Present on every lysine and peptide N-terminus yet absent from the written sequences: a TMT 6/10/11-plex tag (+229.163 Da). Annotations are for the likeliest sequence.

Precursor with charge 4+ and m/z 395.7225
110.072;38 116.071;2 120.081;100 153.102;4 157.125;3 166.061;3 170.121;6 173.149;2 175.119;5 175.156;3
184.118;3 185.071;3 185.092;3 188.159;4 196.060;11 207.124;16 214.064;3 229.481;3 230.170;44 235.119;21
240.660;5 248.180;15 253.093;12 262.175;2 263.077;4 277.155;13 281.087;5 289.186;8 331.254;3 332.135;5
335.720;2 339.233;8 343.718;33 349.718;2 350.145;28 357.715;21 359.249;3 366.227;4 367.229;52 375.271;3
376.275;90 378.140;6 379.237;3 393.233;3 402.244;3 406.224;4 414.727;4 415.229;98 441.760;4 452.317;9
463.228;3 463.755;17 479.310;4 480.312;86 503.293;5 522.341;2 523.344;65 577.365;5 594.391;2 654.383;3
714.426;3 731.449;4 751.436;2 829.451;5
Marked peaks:
110.07  imm. H
120.08  imm. F
184.12  b1^2+
207.12  int PH-CO
230.17  cleaved tag
235.12  int PH
240.66  b2^2+
253.09  int HD
262.18  y2^2+
277.16  b5^3+
289.19  b3^2+
339.23  a1
350.15  int PHD
357.72  b4^2+
359.25  y1-NH3
367.23  b1
376.28  y1
406.22  b5-H2O^2+
415.23  b5^2+
452.32  a2
463.23  int LPHD
463.76  b6^2+
480.31  b2
523.34  y2
577.37  b3
654.38  y3
714.43  b4
751.44  y4
829.45  b5
Candidate: HLPHDPMFK
Certainty: 99%
Mods: only the fixed ones; Formula: C68[13C]8H116N16[15N]2O16S; Precursor mass error: -8.7 ppm; Explained intensity: 81%; Cleavages seen: 8 of 8; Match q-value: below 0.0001

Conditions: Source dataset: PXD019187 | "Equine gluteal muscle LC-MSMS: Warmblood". Organism(s): Equus caballus. Recorded for this sample: strain: Warmblood; material: gluteus medius muscle; mixed groups: myofibrillar myopathy and control horses in one TMT10 set; extract: RIPA buffer protein extract, tryptic peptides. Protease used: trypsin. Data acquired on Q Exactive HF.